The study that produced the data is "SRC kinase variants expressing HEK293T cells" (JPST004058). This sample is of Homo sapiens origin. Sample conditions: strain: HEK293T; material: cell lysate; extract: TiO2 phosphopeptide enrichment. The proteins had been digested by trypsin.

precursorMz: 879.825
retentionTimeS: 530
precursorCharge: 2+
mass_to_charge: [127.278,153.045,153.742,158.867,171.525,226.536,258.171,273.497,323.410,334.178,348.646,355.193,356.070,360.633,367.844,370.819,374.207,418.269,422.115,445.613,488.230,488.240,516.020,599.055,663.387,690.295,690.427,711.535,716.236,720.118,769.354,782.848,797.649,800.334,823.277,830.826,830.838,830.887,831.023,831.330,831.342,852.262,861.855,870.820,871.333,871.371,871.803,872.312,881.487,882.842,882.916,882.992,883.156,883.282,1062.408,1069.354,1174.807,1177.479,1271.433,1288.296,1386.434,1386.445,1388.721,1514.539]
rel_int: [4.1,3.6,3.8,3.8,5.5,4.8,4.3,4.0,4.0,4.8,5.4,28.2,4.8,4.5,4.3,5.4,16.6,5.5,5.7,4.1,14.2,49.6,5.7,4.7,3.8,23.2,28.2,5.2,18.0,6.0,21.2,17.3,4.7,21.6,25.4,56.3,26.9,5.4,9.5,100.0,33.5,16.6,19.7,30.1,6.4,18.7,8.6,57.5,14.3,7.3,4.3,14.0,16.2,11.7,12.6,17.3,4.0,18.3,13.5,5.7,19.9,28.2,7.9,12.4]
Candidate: KGNDS(ph)DGEGESDDPEK
P(correct): 0.45
Observed mass: 1757.635 Da
Fragment ions: y(3)-H2O+ 355.193 | y(4)+ 488.240 | y(6)+ 690.295 | parent-H3PO4++ 830.826 | parent-H2O++ 870.820 | b(8)+ 883.282 | y(10)+ 1062.408 | b(10)+ 1069.354 | b(13)+ 1386.434 | b(15)-H3PO4+ 1514.539